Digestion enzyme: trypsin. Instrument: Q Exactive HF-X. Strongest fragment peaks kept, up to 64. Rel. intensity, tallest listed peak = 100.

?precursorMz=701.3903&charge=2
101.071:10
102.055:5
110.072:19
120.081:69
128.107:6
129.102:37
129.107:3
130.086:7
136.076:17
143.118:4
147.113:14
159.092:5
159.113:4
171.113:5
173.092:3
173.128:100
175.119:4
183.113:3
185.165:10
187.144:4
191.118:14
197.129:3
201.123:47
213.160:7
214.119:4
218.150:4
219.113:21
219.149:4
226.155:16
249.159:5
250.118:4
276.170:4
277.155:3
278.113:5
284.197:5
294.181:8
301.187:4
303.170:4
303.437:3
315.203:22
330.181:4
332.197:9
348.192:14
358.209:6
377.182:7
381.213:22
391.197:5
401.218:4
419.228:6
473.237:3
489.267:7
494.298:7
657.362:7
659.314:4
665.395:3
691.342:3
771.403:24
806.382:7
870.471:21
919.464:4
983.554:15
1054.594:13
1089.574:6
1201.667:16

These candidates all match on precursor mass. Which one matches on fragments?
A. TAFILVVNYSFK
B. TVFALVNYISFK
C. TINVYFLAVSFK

Candidate B, TVFALVNYISFK.

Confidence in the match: 0.99
Peak identities: y1 (147.113), y2 (294.181), y3 (381.213), y4 (494.298), y5 (657.362), y6 (771.403), y7 (870.471), y8 (983.554), y9 (1054.594), y10 (1201.667), b2 (201.123), b3 (348.192), b4 (419.228), y1-H2O (129.102), y1-NH3 (130.086), y2-H2O (276.170), y2-NH3 (277.155), b2-H2O (183.113), b3-H2O (330.181), b4-H2O (401.218), a2 (173.128), int LV-CO (185.165), int FA-CO (191.118), int LV (213.160), int VN (214.119), int FA (219.113), int NY-CO (250.118), int NY (278.113), int ALV (284.197), int FAL (332.197), int VNY (377.182), int NYI (391.197), imm F (120.081), imm Y (136.076)